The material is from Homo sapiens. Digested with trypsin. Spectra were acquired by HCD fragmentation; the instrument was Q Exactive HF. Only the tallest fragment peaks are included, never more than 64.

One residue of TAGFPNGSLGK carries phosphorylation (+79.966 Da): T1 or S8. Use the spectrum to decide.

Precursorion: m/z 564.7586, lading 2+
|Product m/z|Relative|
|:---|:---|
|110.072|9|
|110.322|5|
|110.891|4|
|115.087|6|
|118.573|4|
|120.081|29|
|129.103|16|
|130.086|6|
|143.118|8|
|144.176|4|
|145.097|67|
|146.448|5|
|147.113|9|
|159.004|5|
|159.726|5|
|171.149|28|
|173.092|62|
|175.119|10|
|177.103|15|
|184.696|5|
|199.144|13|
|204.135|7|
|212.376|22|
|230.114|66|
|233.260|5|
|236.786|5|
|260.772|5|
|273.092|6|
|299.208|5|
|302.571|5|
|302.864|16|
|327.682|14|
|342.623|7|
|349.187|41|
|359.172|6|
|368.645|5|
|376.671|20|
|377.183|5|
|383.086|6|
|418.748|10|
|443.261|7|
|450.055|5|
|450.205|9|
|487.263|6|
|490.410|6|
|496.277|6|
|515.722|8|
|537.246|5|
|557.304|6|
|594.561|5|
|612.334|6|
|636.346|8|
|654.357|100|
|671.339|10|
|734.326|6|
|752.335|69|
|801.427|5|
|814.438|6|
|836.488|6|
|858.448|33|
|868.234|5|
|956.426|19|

It is on S8, making the peptide TAGFPNGS(+79.97)LGK. Modification at S8 explains b2 at 173.092, b3 at 230.114 and y7 at 752.335; modification at T1 does not.

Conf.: 0.99
Peak annotations: [(147.113, "y1"), (204.135, "y2"), (752.335, "y7"), (376.671, "y7^2"), (450.205, "y8^2"), (956.426, "y9"), (173.092, "b2"), (230.114, "b3"), (377.183, "b4"), (129.103, "y1-H2O"), (130.086, "y1-NH3"), (299.208, "y3-H2O"), (443.261, "y5-H3PO4"), (557.304, "y6-H3PO4"), (654.357, "y7-H3PO4"), (734.326, "y7-H2O"), (327.682, "y7-H3PO4^2"), (801.427, "y8-H3PO4"), (858.448, "y9-H3PO4"), (359.172, "b4-H2O"), (145.097, "a2"), (349.187, "a4"), (120.081, "Imm-F")]